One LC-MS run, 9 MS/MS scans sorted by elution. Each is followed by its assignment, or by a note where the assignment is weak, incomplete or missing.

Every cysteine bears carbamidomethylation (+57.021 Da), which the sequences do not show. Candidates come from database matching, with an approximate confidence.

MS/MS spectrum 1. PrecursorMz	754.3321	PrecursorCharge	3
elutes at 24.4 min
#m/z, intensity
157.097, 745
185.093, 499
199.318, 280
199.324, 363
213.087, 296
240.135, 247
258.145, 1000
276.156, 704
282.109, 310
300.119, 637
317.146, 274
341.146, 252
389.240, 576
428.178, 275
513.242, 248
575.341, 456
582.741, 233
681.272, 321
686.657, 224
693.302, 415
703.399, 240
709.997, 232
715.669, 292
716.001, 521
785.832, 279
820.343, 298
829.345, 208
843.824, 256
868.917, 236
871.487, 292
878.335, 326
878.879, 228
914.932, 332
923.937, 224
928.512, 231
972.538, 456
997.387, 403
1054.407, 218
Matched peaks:
276.156,y2
389.240,y3
575.341,y5
703.399,y6
185.093,b2
300.119,b3
428.178,b4
997.387,b9
1054.407,b10
843.824,b15^2+
258.145,y2-18
871.487,y8-98
972.538,y9-98
282.109,b3-18
681.272,b13-98^2+
878.335,b16-18^2+
157.097,a2
213.087,internal PD
341.146,internal PDQ
Likeliest peptide: SPDQSEHTDGHTS[+79.9663]VQSVIEK
Assignment confidence: fairly confident

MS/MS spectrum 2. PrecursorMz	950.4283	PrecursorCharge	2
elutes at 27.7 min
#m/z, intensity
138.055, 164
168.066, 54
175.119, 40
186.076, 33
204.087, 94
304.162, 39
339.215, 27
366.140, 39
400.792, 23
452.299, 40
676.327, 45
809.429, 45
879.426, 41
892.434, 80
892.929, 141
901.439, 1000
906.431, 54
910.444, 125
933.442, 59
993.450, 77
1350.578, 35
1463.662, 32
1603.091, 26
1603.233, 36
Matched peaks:
175.119,y1
304.162,y2
676.327,y6
993.450,y9
1350.578,y13
1463.662,y14
339.215,b3-98
452.299,b4-98
809.429,b8-98
901.439,precursor-98^2+
Likeliest peptide: RLS[+79.9663]LGQGDSTEAATEER
Assignment confidence: fairly confident

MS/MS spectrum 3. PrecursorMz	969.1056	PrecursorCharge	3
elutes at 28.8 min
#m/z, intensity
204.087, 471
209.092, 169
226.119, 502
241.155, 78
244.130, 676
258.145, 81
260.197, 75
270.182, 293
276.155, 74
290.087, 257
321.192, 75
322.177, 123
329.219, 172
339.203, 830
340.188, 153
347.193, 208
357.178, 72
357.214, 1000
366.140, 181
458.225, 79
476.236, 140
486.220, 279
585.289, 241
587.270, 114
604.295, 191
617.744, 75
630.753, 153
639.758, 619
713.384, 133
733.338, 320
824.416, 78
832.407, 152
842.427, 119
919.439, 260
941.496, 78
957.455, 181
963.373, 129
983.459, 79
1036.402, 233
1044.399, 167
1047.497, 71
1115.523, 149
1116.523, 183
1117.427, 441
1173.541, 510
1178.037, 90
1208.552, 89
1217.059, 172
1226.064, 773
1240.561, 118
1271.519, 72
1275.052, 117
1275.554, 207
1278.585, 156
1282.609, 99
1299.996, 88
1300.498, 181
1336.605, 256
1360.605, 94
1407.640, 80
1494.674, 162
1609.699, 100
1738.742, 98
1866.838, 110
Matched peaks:
276.155,y2
347.193,y3
476.236,y4
604.295,y5
733.338,y6
832.407,y7
919.439,y8
1047.497,y9
1271.519,y11
1275.052,y23^2+
244.130,b2
357.214,b3
713.384,b7
842.427,b8
941.496,b9
258.145,y2-18
458.225,y4-18
587.270,y5-17
1116.523,y10-98
1173.541,y11-98
1336.605,y12-98
1407.640,y13-98
1494.674,y14-98
1609.699,y15-98
1738.742,y16-98
1866.838,y17-98
983.459,y18-98^2+
1226.064,y23-98^2+
1282.609,y24-98^2+
226.119,b2-18
339.203,b3-18
340.188,b3-17
824.416,b8-18
329.219,a3
357.178,internal VEQ
486.220,internal VEQE
585.289,internal PSTAEV
1275.554,y23^2+ iso1
Likeliest peptide: DKLPSTAEVKEDSAYGS[+79.9663]QSVEQEAEK
Assignment confidence: confident

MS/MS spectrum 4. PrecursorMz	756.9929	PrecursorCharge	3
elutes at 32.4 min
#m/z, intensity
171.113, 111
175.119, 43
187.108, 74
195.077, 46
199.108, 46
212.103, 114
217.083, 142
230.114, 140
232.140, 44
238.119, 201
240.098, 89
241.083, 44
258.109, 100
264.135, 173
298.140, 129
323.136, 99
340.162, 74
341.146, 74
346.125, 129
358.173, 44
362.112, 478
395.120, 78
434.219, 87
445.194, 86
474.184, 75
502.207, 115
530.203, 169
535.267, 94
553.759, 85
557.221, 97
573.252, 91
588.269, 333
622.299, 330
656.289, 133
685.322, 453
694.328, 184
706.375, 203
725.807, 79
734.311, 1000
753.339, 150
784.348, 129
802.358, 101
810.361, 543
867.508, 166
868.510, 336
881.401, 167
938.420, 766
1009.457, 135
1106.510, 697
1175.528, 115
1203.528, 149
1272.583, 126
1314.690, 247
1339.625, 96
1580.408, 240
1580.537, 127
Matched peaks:
175.119,y1
232.140,y2
434.219,y4
535.267,y5
622.299,y6
753.339,y7
810.361,y8
881.401,y9
938.420,y10
1009.457,y11
1106.510,y12
553.759,y12^2+
734.311,y15^2+
187.108,b2
445.194,b4
573.252,b5
802.358,b7
1175.528,y13-98
588.269,y13-98^2+
1272.583,y14-98
685.322,y15-98^2+
298.140,b3-18
656.289,b6-18
784.348,b7-18
212.103,internal QT-18
217.083,internal SE
230.114,internal QT
240.098,internal EQ-18
258.109,internal EQ
340.162,internal QTQ-18
346.125,internal SEE
358.173,internal QTQ
362.112,internal PPS[+79.9663]
474.184,internal SEEQ
530.203,internal PPS[+79.9663]PA
Likeliest peptide: VSEEQTQPPS[+79.9663]PAGAGMSTAMGR
Assignment confidence: confident

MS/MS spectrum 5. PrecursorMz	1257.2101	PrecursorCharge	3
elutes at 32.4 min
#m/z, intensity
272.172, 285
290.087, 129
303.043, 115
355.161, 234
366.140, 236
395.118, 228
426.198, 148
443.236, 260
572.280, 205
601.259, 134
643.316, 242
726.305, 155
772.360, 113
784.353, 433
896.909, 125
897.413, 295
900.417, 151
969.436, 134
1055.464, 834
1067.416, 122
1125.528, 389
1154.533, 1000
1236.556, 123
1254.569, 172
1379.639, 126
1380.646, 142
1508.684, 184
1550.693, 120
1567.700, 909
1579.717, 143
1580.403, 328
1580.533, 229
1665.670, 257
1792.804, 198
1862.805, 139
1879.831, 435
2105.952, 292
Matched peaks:
272.172,y2
443.236,y4
572.280,y5
643.316,y6
772.360,y7
900.417,y8
1067.416,y9
1665.670,y15
601.259,b5
1055.464,b9
1154.533,b10
1379.639,b12
1508.684,b13
1579.717,b14
1879.831,b17
969.436,y9-98
1125.528,y11-98
1254.569,y12-98
1567.700,y15-98
784.353,y15-98^2+
1792.804,y17-98
896.909,y17-98^2+
1862.805,b17-17
1550.693,b29-98^2+
355.161,internal PQE
426.198,internal PQEA
1380.646,b12 iso1
Likeliest peptide: AEEDRPLEDVPQEAEGNPQPSEEGVS[+79.9663]QEAEGNPR
Assignment confidence: confident

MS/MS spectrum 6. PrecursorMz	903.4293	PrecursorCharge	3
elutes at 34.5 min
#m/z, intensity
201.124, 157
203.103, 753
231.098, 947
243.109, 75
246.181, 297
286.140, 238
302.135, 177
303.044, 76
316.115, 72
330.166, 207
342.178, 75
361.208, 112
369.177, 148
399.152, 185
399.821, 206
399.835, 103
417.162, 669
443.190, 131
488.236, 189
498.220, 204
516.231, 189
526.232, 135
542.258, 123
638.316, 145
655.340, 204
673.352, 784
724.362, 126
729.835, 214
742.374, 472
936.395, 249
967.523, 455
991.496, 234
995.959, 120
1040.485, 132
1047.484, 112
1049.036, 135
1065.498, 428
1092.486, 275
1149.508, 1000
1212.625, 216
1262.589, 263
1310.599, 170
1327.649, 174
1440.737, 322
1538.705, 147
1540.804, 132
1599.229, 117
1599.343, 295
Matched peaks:
246.181,y2
361.208,y3
673.352,y6
1065.498,y9
1310.599,y12
1538.705,y14
1040.485,y19^2+
231.098,b2
302.135,b3
417.162,b4
516.231,b5
655.340,y6-18
742.374,y7-98
967.523,y9-98
1047.484,y9-18
1212.625,y12-98
1327.649,y13-98
1440.737,y14-98
995.959,y18-18^2+
991.496,y19-98^2+
399.152,b4-18
498.220,b5-18
203.103,a2
488.236,a5
243.109,internal NQ
286.140,internal ADV
316.115,internal EAD
342.178,internal NQV
443.190,internal AENQ
Likeliest peptide: TEADVLAENQVLDSSAPKS[+79.9663]PSQDVK
Assignment confidence: confident

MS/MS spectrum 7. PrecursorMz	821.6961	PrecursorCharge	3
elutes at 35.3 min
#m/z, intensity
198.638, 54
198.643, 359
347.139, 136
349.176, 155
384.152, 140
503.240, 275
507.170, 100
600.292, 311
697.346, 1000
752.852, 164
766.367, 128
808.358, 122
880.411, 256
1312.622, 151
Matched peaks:
503.240,y4
600.292,y5
697.346,y6
349.176,y6^2+
347.139,b3
507.170,b4
766.367,y7-98
880.411,y8-98
752.852,y14-98^2+
384.152,internal PNGD
Likeliest peptide: AM[+15.9949]QCIQIPNGDLQNS[+79.9663]PPPACR
Assignment confidence: fairly confident

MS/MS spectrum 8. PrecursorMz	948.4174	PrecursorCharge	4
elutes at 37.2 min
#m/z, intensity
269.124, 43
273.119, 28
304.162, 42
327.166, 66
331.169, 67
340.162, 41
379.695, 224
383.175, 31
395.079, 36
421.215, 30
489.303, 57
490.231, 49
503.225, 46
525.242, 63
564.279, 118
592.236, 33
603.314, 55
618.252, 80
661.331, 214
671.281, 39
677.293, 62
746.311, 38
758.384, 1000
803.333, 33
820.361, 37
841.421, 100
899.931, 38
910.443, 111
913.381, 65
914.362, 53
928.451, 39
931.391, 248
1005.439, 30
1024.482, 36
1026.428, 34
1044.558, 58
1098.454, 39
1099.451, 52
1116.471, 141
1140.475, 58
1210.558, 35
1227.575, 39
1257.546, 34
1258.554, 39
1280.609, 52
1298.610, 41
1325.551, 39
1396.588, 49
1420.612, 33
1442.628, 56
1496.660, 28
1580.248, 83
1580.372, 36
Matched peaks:
304.162,y2
564.279,y4
661.331,y5
331.169,y5^2+
758.384,y6
379.695,y6^2+
1026.428,y8
1140.475,y9
1325.551,y11
1396.588,y12
340.162,b4
525.242,b6
803.333,b8
931.391,b10
1116.471,b12
1442.628,b16
841.421,y7-98
421.215,y7-98^2+
928.451,y8-98
1227.575,y11-98
1298.610,y12-98
671.281,b7-17
913.381,b10-18
914.362,b10-17
1098.454,b12-18
1099.451,b12-17
269.124,internal PGN
273.119,internal SQG
327.166,internal PSAA
490.231,internal PSAAY
503.225,internal PGNAY
603.314,internal PSAAYL
618.252,internal PGNAYD
Likeliest peptide: GQPGNAYDGAGQPSAAYLSM[+15.9949]SQGAVANANST[+79.9663]PPPYER
Assignment confidence: fairly confident

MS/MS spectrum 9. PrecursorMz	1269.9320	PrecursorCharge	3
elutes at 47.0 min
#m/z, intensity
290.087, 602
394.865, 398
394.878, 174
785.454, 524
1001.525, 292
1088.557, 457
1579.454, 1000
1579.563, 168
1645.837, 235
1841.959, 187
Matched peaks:
785.454,y7
1001.525,y9
1088.557,y10
1645.837,y15
1841.959,y17
Likeliest peptide: LVSPPASAAASS[+79.9663]PSSSPS[+79.9663]PQPVSELDLSSEPQQLTAK
Assignment confidence: doubtful
Alternative assignments: LVSPPASAAASSPSSS[+79.9663]PS[+79.9663]PQPVSELDLSSEPQQLTAK - doubtful; LVSPPASAAASS[+79.9663]PSSS[+79.9663]PSPQPVSELDLSSEPQQLTAK - doubtful; LVS[+79.9663]PPASAAASSPSSSPS[+79.9663]PQPVSELDLSSEPQQLTAK - doubtful
The peaks do not settle the modification site.

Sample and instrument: Sample: Homo sapiens. Protein digestion was performed with trypsin. Instrument: Q Exactive HF, HCD.